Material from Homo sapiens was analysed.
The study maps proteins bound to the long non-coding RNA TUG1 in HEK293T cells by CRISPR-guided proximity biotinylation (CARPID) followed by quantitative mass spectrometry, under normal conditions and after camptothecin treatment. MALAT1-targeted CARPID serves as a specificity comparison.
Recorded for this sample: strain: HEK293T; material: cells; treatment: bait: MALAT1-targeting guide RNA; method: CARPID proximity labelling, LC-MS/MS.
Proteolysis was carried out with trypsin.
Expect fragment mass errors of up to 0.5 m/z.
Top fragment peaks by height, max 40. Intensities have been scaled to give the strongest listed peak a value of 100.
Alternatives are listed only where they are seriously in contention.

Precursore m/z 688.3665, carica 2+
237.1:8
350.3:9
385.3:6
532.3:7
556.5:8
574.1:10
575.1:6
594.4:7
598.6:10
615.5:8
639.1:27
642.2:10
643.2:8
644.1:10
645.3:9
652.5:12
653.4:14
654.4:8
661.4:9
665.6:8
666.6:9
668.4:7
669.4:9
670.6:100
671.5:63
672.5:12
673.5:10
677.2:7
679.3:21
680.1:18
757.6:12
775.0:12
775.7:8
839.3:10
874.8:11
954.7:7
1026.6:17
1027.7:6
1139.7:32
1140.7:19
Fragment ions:
| m/z | ion |
|---|---|
| 1026.6 | y8+ |
| 1139.7 | y9+ +L |
| 639.1 | y10++ +H |
| 237.1 | b2+ +VH |
| 350.3 | b3+ +L |
| 594.4 | b5+ +ED |
| 615.5 | b10++ |
| 679.3 | prec-H2O++ |
| 1027.7 | y8+ iso1 |
| 1140.7 | y9+ iso1 |
Suggested sequence: VHLEDVFQ[Deamidated]LFK [90%]
Intensity explained: 26% | Bond coverage: 5 of 10 | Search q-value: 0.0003 | Protein: HEAT repeat-containing protein 1 (HEATR1, Q9H583) | Residues: 855-865 | Protein's organism: Homo sapiens | Observed mass: 1374.718 Da